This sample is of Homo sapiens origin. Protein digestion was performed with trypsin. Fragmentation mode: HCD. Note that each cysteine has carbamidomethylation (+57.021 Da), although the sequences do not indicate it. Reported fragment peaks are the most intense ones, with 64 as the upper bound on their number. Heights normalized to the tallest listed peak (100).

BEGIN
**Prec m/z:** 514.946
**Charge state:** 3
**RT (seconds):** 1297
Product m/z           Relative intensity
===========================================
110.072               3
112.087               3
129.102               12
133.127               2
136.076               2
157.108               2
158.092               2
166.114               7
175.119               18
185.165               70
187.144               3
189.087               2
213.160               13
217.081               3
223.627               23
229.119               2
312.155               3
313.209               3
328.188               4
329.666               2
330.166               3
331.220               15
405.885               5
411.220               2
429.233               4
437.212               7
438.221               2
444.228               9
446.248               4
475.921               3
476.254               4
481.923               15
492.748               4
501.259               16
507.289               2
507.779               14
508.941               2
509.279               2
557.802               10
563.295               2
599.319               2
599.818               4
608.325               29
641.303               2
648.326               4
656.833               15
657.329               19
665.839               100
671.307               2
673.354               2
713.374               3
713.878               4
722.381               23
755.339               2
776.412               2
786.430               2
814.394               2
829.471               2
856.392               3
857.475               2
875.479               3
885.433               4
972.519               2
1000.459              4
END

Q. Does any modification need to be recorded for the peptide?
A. The answer is no.

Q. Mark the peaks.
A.
- 175.119: y1
- 331.220: y2
- 166.114: y2(2+)
- 446.248: y3
- 223.627: y3(2+)
- 329.666: y5(2+)
- 437.212: y7(2+)
- 501.259: y8(2+)
- 557.802: y9(2+)
- 608.325: y10(2+)
- 405.885: y10(3+)
- 665.839: y11(2+)
- 444.228: y11(3+)
- 722.381: y12(2+)
- 481.923: y12(3+)
- 213.160: b2
- 328.188: b3
- 429.233: b4
- 157.108: y1-H2O
- 158.092: y1-NH3
- 313.209: y2-H2O
- 641.303: y5-NH3
- 755.339: y6-NH3
- 856.392: y7-NH3
- 492.748: y8-NH3(2+)
- 599.319: y10-H2O(2+)
- 599.818: y10-NH3(2+)
- 656.833: y11-H2O(2+)
- 657.329: y11-NH3(2+)
- 713.374: y12-H2O(2+)
- 411.220: b4-H2O
- 185.165: a2
- 508.941: prec-H2O(3+)
- 189.087: int DT-CO
- 217.081: int DT
- 229.119: int ID
- 312.155: int IDT-H2O
- 330.166: int IDT
- 112.087: Imm-R-NH3
- 509.279: prec-H2O(3+) 13C
- 713.878: y12-H2O(2+) 13C

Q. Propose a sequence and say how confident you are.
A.
#1 VIDTIKTNPDDRR [confident]